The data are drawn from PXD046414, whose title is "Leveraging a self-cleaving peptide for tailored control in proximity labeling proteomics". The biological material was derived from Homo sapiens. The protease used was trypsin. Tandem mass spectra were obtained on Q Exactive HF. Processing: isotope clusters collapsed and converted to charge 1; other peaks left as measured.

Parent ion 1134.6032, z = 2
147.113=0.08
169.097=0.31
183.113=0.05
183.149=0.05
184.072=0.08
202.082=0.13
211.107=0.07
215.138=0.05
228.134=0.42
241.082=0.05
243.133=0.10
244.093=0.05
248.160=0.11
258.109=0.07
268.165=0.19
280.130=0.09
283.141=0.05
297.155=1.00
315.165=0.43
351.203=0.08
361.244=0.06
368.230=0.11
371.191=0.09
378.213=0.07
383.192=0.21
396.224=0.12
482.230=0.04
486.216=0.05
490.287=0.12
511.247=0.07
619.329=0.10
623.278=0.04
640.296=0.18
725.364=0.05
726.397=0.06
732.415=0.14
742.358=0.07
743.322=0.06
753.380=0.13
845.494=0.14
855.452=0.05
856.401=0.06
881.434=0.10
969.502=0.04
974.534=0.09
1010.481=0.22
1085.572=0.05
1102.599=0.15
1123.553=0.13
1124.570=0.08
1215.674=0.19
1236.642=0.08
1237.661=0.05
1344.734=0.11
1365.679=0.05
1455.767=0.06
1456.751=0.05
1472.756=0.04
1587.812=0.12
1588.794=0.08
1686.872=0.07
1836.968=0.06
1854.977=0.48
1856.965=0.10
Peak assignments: y1 147.113 | internal PA 169.097 | internal NS-H2O 184.072 | internal NS 202.082 | b2-NH3 211.107 | internal LT 215.138 | b2 228.134 | internal EL 243.133 | internal DQ 244.093 | y2 248.160 | internal QE 258.109 | internal VPA 268.165 | b3-H2O 297.155 | b3 315.165 | y3 361.244 | internal QEL 371.191 | internal PAVD 383.192 | b4-H2O 396.224 | internal DQEL 486.216 | y4 490.287 | internal PAVDQ 511.247 | y5 619.329 | internal PAVDQE 640.296 | y6 732.415 | y7 845.494 | y8 974.534 | y9-NH3 1085.572 | y9 1102.599 | y10 1215.674 | y11 1344.734 | y12-NH3 1455.767 | y13 1587.812 | y14 1686.872 | y16-H2O 1836.968 | y16 1854.977
Match: INSVPAVDQELQELLEELTK, probability 99%
Formula: C99H166N24O36; Precursor mass error: +1.0 ppm; Bonds covered: 16 of 19; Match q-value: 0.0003; Species: Homo sapiens; Observed mass: 2267.192 Da; Order taken from the database: I1-N2, P5-A6, D8-Q9